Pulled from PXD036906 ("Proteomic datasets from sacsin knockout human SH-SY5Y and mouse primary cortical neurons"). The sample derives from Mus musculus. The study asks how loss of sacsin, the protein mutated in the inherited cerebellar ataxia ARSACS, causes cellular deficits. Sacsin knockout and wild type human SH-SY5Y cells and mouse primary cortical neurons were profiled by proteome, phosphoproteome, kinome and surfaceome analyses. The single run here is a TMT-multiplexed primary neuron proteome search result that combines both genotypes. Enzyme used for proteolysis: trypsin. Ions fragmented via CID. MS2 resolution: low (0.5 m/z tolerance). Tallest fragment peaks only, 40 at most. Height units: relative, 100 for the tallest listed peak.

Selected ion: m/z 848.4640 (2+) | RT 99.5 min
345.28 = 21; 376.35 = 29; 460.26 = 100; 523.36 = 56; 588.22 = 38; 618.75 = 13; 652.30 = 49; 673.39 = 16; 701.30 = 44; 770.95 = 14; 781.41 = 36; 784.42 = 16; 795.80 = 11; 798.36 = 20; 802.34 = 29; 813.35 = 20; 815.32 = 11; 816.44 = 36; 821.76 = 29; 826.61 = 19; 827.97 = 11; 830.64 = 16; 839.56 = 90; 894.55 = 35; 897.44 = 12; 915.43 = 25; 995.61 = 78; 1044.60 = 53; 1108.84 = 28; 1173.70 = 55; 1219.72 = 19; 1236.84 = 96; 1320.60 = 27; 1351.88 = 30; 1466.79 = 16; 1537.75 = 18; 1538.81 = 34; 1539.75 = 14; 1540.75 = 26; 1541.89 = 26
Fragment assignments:
m/z 376.35: y1+
m/z 523.36: y2+
m/z 652.30: y3+
m/z 781.41: y4+
m/z 894.55: y5+
m/z 995.61: y6+
m/z 1108.84: y7+
m/z 1236.84: y8+
m/z 618.75: y8++
m/z 1351.88: y9+
m/z 345.28: b1+
m/z 460.26: b2+
m/z 588.22: b3+
m/z 701.30: b4+
m/z 802.34: b5+
m/z 915.43: b6+
m/z 1044.60: b7+
m/z 1173.70: b8+
m/z 1320.60: b9+
m/z 1219.72: y8-NH3+
m/z 784.42: b5-H2O+
m/z 897.44: b6-H2O+
m/z 673.39: a4+
m/z 839.56: parent-H2O++
Proposed peptide: (tmt)-DDQITLEEFK(tmt) (99%)
PTMs: a TMT 6/10/11-plex tag on the N-terminus and a TMT 6/10/11-plex tag on K10
Molecular formula: C70[13C]8H124N14[15N]2O25
Monoisotopic mass: 1694.9133 Da
Explained intensity: 76%
Bonds covered: 9 of 9
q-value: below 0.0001
Protein: Hippocalcin-like protein 4 (Hpcal4, Q8BGZ1)
Residues the ladder does not order: none